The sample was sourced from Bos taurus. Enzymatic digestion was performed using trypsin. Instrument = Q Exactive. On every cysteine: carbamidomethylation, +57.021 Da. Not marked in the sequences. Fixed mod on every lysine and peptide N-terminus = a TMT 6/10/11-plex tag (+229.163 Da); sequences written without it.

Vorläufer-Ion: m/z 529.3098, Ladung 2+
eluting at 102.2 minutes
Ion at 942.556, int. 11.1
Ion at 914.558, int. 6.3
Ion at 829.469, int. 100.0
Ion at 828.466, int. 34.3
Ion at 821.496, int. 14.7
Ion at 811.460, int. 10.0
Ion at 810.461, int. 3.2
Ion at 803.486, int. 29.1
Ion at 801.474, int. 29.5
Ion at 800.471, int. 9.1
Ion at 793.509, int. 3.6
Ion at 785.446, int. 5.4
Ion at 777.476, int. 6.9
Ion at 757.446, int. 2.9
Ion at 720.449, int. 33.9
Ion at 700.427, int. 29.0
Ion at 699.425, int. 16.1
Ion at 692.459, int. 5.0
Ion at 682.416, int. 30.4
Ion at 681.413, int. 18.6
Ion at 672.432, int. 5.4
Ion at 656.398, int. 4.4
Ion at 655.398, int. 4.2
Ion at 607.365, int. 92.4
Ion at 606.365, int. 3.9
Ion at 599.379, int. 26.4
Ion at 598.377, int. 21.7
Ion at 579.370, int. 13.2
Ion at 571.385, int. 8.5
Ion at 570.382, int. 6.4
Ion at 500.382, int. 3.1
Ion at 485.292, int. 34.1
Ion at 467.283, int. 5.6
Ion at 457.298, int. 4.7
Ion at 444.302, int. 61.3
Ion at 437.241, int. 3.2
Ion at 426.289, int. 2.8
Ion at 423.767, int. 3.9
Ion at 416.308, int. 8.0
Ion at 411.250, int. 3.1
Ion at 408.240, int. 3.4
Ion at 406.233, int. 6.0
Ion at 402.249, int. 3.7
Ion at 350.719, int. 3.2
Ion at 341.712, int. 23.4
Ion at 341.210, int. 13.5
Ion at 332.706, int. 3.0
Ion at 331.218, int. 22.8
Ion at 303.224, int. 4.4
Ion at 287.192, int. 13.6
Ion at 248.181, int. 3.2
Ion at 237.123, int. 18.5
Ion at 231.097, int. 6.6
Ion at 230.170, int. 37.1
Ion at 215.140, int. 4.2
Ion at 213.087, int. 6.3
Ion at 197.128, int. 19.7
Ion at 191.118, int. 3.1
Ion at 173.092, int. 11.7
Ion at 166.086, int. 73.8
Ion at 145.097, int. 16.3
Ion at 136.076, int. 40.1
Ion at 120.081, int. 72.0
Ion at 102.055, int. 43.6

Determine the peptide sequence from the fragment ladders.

The precursor sits at m/z 529.3098 with charge 2+, so the neutral mass is 1056.605 Da.

b fragments, read from the N-terminus, starting with one proton (1.007):
b1 331.218: +330.211 = T with the terminal +229.16
b2 444.302: +113.084 = L/I
b3 607.365: +163.063 = Y
b4 720.449: +113.084 = L/I
b5 821.496: +101.047 = T
Subtract the last b ion from the whole peptide (MH+, less water): 218.11 = possibly A + F

Result: TLYLT<218.11>, incomplete where a mass is shown. I and L are not distinguished.

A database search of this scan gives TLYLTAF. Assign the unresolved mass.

218.11: AF, 218.106 by calculation
Its calculated mass is 1056.606 Da, and the precursor gives 1056.605.

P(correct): 0.98
Peak labels:
- 120.08: imm F
- 136.08: imm Y
- 145.10: int TA-28
- 166.09: y1
- 173.09: int TA
- 197.13: int LT-18
- 215.14: int LT
- 230.17: whole tag
- 237.12: y2
- 303.22: a1
- 331.22: b1
- 416.31: a2
- 426.29: b2-18
- 444.30: b2
- 579.37: a3
- 607.37: b3
- 692.46: a4
- 720.45: b4
- 803.49: b5-18
- 821.50: b5